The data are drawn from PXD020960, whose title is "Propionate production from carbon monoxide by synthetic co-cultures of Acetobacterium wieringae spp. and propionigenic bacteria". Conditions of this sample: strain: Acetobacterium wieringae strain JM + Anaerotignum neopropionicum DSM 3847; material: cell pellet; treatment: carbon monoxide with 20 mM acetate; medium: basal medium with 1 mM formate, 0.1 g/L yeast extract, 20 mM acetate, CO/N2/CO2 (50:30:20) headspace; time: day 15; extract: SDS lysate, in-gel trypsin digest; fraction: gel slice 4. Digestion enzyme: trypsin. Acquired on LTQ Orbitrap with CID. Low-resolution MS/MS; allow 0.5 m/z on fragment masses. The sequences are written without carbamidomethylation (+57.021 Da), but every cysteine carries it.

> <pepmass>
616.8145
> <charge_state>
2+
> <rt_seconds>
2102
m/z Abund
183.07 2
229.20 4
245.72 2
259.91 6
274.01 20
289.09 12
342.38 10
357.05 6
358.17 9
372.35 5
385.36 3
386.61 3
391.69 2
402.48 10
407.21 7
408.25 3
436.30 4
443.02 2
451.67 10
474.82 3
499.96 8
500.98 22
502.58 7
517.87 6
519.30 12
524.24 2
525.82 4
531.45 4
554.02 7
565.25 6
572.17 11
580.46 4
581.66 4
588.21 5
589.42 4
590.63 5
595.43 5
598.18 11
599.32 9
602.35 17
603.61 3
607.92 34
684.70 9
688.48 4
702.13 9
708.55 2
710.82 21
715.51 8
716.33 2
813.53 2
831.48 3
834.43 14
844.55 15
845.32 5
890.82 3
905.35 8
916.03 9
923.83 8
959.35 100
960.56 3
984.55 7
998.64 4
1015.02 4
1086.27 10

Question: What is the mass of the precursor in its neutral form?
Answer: Taking the proton mass 1.00728 off the m/z and then multiplying by 2 gives 1231.614 Da.

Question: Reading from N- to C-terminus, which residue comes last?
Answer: It is lysine (K).

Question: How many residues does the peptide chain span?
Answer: Length: 11 residues.

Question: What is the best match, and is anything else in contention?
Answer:
1. CLDELAEIAAK [0.99]

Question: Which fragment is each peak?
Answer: y9 959.35; parent-H2O++ 607.92; b2 274.01; y6 602.35; y8 844.55; y3 289.09; y4 402.48; b10 1086.27; y7++ 358.17; b6 702.13; b4-H2O 499.96; y7 715.51; y7 isotope 716.33

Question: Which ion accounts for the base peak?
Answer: m/z 959.35 is assigned as y9, that is, the last 9 residues (DELAEIAAK), charge 1+.

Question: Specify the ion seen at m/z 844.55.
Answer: The annotation at m/z 844.55 is y8, which stands for the last 8 residues (ELAEIAAK), charge 1+.

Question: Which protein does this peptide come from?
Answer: Flavodoxin family protein (FXB42_04840, A0A5D0WSG0, Acetobacterium wieringae), residues 170 to 180; the same sequence is also encoded elsewhere (other genes: 1).